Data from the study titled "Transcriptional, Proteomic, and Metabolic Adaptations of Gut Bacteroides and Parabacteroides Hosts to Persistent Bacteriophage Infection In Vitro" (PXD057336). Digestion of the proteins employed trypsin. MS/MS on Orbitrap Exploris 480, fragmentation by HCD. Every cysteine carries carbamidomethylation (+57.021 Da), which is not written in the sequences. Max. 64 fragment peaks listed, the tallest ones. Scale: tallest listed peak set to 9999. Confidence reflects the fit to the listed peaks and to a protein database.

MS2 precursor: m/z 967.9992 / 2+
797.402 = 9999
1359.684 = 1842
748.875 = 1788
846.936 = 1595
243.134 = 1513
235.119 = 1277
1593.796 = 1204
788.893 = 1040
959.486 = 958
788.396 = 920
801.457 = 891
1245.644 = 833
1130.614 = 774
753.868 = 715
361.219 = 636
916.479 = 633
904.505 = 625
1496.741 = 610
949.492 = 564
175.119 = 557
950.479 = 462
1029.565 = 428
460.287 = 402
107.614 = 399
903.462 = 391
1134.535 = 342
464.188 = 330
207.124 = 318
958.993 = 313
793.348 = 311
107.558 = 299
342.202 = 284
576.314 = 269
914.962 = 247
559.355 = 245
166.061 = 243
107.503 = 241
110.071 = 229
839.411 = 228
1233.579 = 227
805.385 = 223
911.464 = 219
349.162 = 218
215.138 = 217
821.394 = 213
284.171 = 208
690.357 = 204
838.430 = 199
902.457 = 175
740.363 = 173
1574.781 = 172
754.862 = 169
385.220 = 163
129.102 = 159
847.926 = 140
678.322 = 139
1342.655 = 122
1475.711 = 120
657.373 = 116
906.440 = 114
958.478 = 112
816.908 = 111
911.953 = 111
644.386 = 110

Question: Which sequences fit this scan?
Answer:
- IEVPHNDTLDNQVVSVR 99%

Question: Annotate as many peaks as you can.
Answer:
mz,ion
110.071,imm. H
175.119,y1
207.124,int PH-CO
215.138,a2
235.119,int PH
243.134,b2
342.202,b3
349.162,int PHN
361.219,y3
460.287,y4
464.188,int PHND
559.355,y5
576.314,b5
678.322,int PHNDTL
690.357,b6
740.363,y13-NH3++
748.875,y13++
788.396,y14-H2O++
788.893,y14-NH3++
797.402,y14++
801.457,y7
805.385,b7
838.430,y15-NH3++
846.936,y15++
902.457,y16-H2O++
911.464,y16++
916.479,y8
958.993,precursor-H2O++
959.486,precursor-NH3++
1029.565,y9
1130.614,y10
1134.535,b10
1245.644,y11
1342.655,y12-NH3
1359.684,y12
1475.711,b13
1496.741,y13
1574.781,b14
1593.796,y14

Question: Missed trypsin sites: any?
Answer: None.